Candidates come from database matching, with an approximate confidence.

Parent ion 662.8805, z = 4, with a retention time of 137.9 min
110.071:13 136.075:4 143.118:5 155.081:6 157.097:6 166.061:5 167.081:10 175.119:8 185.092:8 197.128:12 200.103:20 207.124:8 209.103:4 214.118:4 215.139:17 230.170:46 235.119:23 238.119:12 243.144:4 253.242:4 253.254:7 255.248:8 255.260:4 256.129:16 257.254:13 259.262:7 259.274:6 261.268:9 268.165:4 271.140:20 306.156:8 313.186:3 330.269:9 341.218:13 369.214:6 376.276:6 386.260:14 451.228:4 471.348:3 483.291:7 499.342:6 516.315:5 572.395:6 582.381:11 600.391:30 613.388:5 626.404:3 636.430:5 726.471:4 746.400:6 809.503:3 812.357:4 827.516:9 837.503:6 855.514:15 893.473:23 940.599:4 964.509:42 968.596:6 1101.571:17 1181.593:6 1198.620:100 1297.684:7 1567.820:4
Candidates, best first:
1) EIK[TMT6plex]PSAIIGAAAVPHAFTEEIVR (very high, 99%)
Modifications: a TMT 6/10/11-plex tag on K3 | Formula: C118[13C]4H199N30[15N]O34 | Precursor error: +1.1 ppm | Share of listed intensity explained: 78% | From protein: Malic enzyme (MGAL_10B040490, A0A8B6DP52) | Location: 412-434 | Neutral mass: 2647.493 Da
Peak assignments: 1198.620 -> y10, 230.170 -> tag ion, 964.509 -> y8, 600.391 -> b3, 893.473 -> y7, 235.119 -> internal-PH, 271.140 -> internal-GAAA, 200.103 -> internal-GAA, 215.139 -> a2, 1101.571 -> y9, 256.129 -> internal-PSA, 855.514 -> b6, 110.071 -> imm. H, 197.128 -> internal-VP, 238.119 -> internal-PSA-H2O, 582.381 -> b3-H2O, 167.081 -> internal-PS-H2O, 827.516 -> a6, 207.124 -> internal-PH-CO, 175.119 -> y1, 185.092 -> internal-PS, 306.156 -> internal-PHA, 1297.684 -> y11, 746.400 -> y6, 968.596 -> b7, 1181.593 -> y10-NH3, 572.395 -> a3, 837.503 -> b6-H2O, 157.097 -> internal-PS-CO, 369.214 -> internal-PSAI, 613.388 -> internal-K[TMT6plex]PSA, 516.315 -> y4, 268.165 -> internal-AVP, 209.103 -> internal-HA, 214.118 -> internal-AAA, 1567.820 -> y15, 940.599 -> a7, 471.348 -> internal-IK[TMT6plex], 313.186 -> internal-IGAA

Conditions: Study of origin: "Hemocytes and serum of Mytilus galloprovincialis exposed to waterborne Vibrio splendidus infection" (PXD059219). Taxonomy: Mytilus galloprovincialis. Recorded for this sample: run type: fraction series; material: hemocytes; tmt mix: 5 control and 5 Vibrio splendidus infected pools; fraction: high pH fraction 5. Cleaved with trypsin. For these measurements the instrument was LTQ Orbitrap Elite.